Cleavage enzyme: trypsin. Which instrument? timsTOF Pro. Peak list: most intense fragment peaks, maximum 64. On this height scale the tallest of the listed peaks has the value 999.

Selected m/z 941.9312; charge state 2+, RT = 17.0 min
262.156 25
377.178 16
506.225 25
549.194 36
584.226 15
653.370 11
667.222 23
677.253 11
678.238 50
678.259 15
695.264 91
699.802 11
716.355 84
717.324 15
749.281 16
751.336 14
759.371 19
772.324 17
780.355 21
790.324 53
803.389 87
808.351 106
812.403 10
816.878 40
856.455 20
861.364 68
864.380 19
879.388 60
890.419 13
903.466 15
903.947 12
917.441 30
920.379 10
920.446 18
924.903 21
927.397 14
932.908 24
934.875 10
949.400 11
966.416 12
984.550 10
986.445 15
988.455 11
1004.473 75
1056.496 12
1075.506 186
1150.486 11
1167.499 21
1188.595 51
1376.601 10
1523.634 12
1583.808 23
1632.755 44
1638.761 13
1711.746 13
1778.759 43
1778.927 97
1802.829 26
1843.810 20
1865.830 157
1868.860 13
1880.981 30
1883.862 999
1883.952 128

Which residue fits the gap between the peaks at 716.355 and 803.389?
Observed 87.034, residue mass 87.032, matched to serine (S).

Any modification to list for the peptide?
No, none to report.

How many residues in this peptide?
It contains 17 residues.

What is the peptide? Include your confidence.
SYDSNQLASNSPIEDSR
Confidence: firm

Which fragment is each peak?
{"y2": 262.156, "y3": 377.178, "y4": 506.225, "b5-H2O": 549.194, "b6-H2O": 677.253, "b6-NH3": 678.238, "b6": 695.264, "y6": 716.355, "y14^2+": 759.371, "a7": 780.355, "b7-H2O": 790.324, "y7": 803.389, "b7": 808.351, "y15^2+": 816.878, "b8-H2O": 861.364, "b8": 879.388, "y8": 917.441, "p-H2O^2+": 932.908, "b9-NH3": 949.400, "b9": 966.416, "y9-H2O": 986.445, "y9": 1004.473, "y10": 1075.506, "b11-NH3": 1150.486, "b11": 1167.499, "y11": 1188.595, "y15": 1632.755, "y16-NH3": 1778.759}